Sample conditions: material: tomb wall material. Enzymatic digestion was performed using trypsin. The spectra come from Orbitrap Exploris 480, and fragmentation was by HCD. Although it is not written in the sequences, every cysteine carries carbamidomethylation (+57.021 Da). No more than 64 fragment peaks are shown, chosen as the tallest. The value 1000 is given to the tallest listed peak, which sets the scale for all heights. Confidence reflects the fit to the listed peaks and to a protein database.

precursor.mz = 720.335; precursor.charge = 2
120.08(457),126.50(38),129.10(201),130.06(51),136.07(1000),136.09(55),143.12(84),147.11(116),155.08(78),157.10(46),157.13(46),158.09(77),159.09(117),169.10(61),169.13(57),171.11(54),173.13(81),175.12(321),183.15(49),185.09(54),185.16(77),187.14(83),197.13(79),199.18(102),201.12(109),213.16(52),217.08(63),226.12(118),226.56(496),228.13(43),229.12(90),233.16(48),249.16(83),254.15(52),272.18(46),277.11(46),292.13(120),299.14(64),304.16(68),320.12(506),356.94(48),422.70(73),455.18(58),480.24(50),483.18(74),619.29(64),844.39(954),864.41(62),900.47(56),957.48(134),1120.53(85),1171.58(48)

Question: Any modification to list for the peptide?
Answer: Yes. Present: acetylation on the N-terminus.

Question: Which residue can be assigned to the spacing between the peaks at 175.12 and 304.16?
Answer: The difference is 129.04, which corresponds to glutamate (E), residue mass 129.04.

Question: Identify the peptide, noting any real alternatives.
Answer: [Acetyl]-NYYIPQWEER - 99%

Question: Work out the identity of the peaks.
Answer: 136.07 = Imm-Y, 158.09 = y1-NH3, 159.09 = Imm-W, 175.12 = y1, 226.12 = int(PQ), 292.13 = a2, 304.16 = y2, 320.12 = b2, 422.70 = y6²⁺, 483.18 = b3, 619.29 = y4, 844.39 = y6, 957.48 = y7, 1120.53 = y8

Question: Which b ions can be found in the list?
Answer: b2 and b3.

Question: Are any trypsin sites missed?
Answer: Missed sites: 0.

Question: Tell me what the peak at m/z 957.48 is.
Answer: m/z: 957.48 | Ion: y7 | Description: the last 7 residues (IPQWEER), charge 1+